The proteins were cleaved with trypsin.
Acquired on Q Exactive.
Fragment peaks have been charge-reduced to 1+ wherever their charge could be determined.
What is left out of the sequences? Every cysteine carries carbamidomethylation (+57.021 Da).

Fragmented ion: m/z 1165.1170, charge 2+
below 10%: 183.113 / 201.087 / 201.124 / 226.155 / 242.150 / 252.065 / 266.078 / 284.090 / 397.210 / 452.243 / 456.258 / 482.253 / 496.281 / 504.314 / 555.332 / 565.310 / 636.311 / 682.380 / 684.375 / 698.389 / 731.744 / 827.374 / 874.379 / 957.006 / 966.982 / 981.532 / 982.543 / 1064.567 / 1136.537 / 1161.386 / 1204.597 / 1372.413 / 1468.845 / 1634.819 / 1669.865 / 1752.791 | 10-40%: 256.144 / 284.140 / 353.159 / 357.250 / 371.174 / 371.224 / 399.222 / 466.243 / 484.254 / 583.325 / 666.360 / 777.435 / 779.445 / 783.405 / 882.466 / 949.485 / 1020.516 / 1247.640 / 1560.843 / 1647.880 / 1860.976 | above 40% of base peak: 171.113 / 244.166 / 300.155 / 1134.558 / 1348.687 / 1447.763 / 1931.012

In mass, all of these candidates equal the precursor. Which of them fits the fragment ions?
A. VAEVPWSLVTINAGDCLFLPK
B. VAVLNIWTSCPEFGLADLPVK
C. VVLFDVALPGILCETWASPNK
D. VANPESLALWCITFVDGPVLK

It is A, VAEVPWSLVTINAGDCLFLPK. Per candidate, the matched b and y ions number 19 for A, 1 for B, 0 for C and 1 for D.

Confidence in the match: 0.99
Peaks accounted for: 171.113: b2; 183.113: internal-SL-H2O; 201.087: internal-AE; 201.124: internal-SL; 226.155: y2-H2O; 244.166: y2; 256.144: internal-PW-CO; 284.140: internal-PW; 300.155: b3; 353.159: internal-PWS-H2O; 357.250: y3; 371.174: internal-PWS; 397.210: internal-AEVP; 399.222: b4; 484.254: internal-PWSL; 496.281: b5; 504.314: y4; 583.325: internal-PWSLV; 684.375: internal-PWSLVT; 777.435: y6; 882.466: b8; 949.485: y8; 957.006: y17-H2O++; 981.532: b9; 1020.516: y9; 1064.567: b10-H2O; 1134.558: y10; 1247.640: y11; 1348.687: y12; 1447.763: y13; 1560.843: y14; 1647.880: y15; 1931.012: y17